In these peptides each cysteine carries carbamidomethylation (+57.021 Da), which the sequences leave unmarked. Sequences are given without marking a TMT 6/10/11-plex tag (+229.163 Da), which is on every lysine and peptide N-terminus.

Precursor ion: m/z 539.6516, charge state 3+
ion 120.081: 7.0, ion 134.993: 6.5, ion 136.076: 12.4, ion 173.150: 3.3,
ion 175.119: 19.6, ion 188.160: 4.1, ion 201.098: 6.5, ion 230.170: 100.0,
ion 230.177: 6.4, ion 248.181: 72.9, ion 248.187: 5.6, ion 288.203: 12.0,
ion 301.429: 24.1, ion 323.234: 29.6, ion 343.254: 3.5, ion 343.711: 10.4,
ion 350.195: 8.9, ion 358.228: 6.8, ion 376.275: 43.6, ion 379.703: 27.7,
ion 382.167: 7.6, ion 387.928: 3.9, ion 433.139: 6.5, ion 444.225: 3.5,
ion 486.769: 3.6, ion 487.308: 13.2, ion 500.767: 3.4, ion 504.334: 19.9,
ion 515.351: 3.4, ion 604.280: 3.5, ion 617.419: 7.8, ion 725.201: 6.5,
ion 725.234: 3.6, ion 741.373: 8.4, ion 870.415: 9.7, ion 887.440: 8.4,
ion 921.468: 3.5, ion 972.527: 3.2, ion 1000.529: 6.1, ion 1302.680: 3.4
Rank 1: QREDELIQK
Certainty: 99%
PTMs: only the fixed ones
Calculated monoisotopic mass: 1615.9299 Da
Share of listed intensity explained: 49%
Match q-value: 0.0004
Taxon: Mus musculus
Order not fixed by the main ion series: R2-D4
Interpreted peaks: 230.170 (cleaved tag) | 358.228 (b1) | 376.275 (y1) | 379.703 (b4^2) | 444.225 (b5^2) | 487.308 (y2-NH3) | 500.767 (b6^2) | 504.334 (y2) | 617.419 (y3) | 741.373 (b4-NH3) | 870.415 (b5-NH3) | 887.440 (b5) | 972.527 (a6) | 1000.529 (b6)

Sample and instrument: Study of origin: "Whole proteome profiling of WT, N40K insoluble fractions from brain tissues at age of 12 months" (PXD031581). Sampled organism(s): Mus musculus. Digestion enzyme: trypsin. Instrument: Q Exactive HF, HCD.